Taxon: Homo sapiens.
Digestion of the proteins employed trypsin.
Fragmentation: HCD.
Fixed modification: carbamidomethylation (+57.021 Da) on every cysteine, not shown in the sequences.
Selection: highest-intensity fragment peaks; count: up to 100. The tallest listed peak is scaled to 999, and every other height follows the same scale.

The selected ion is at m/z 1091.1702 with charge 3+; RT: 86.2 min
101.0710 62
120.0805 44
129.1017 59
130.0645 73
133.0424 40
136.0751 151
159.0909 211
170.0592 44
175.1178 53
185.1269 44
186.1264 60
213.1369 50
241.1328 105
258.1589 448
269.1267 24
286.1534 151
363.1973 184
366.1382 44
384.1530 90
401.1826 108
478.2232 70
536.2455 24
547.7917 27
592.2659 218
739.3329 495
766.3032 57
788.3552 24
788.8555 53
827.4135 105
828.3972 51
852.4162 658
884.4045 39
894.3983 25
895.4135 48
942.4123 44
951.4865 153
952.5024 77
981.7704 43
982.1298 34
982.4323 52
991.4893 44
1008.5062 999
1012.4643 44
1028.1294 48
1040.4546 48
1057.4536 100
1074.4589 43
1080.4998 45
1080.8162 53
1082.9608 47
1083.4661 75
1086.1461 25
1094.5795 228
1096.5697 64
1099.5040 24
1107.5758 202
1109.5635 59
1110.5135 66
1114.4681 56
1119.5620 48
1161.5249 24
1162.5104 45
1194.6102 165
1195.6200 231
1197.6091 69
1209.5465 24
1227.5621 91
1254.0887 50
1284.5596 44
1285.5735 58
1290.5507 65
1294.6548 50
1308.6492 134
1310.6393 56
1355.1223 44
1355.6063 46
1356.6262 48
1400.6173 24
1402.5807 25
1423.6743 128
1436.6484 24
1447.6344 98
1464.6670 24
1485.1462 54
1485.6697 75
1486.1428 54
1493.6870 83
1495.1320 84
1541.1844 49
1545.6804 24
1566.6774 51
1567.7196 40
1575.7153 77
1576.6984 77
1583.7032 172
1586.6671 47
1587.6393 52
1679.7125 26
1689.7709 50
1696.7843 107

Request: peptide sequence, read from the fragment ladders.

The neutral mass of the precursor (m/z 1091.1702, 3+) is 3270.489 Da.

y series, read from the C-terminus, beginning at water plus a proton (19.018):
y1 175.1178: +156.1000 = R
y3 363.1973: +188.0795 = a gap, perhaps G + M, or S + T
y4 478.2232: +115.0259 = D
y5 592.2659: +114.0427 = N
y6 739.3329: +147.0670 = F
y7 852.4162: +113.0833 = L/I
y8 951.4865: +99.0703 = V
y9 1008.5062: +57.0197 = G
y10 1107.5758: +99.0696 = V
y11 1194.6102: +87.0344 = S
y12 1308.6492: +114.0390 = N
y13 1423.6743: +115.0251 = D
y14 1583.7032: +160.0289 = C(+57.02)
y15 1696.7843: +113.0811 = L/I
Final y -> MH+: 1574.71 = residues left unassigned

The b-ion series, read from the N-terminus, with a start of 1.007 (one proton):
b2 286.1534: +285.1461 = a gap, perhaps E + R, or V + W
b3 401.1826: +115.0292 = D
b 766.3032: +365.1206 = residues left unassigned
b 894.3983: +128.0951 = K
b 1057.4536: +163.0553 = Y
b 1114.4681: +57.0145 = G
b 1227.5621: +113.0940 = L/I
b 1447.6344: +220.0723 = a gap, perhaps G + Y

Given the precursor mass, the b ion at 1447.6344 and the y ion at 1696.7843 break bonds that are 128.08 apart: Q

From these steps alone: [285.1461 Da]D[365.1206 Da]KYGL[220.0723 Da]QLCDNSVGVLFND[188.0795 Da]R. Read L as L or I.

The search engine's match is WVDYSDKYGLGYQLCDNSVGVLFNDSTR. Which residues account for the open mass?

WV accounts for the 285.1461 gap (calc. 285.148).
YSD accounts for the 365.1206 gap (calc. 365.122).
GY accounts for the 220.0723 gap (calc. 220.085).
ST accounts for the 188.0795 gap (calc. 188.080).
Its calculated mass is 3270.493 Da, and the precursor gives 3270.489.

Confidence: firm
Peak labels: Imm-Q = 101.0710, Imm-F = 120.0805, Imm-C(cam) = 133.0424, Imm-Y = 136.0751, Imm-W = 159.0909, y1 = 175.1178, a2 = 258.1589, b2 = 286.1534, y3 = 363.1973, b3 = 401.1826, y4 = 478.2232, y5 = 592.2659, y6 = 739.3329, b6 = 766.3032, b13^2 = 788.3552, y7 = 852.4162, b7 = 894.3983, y8 = 951.4865, b16^2 = 982.4323, y9-NH3 = 991.4893, y9 = 1008.5062, b8 = 1057.4536, b18-NH3^2 = 1074.4589, b18^2 = 1082.9608, b18^2 iso1 = 1083.4661, y20-NH3^2 = 1099.5040, y10 = 1107.5758, b9 = 1114.4681, y11 = 1194.6102, y11 iso1 = 1195.6200, b10-H2O = 1209.5465, b10 = 1227.5621, y12 = 1308.6492, y13 = 1423.6743, b12 = 1447.6344, y26-NH3^2 = 1485.1462, y26^2 = 1493.6870, y14-NH3 = 1566.6774, b13 = 1575.7153, y14 = 1583.7032, y15 = 1696.7843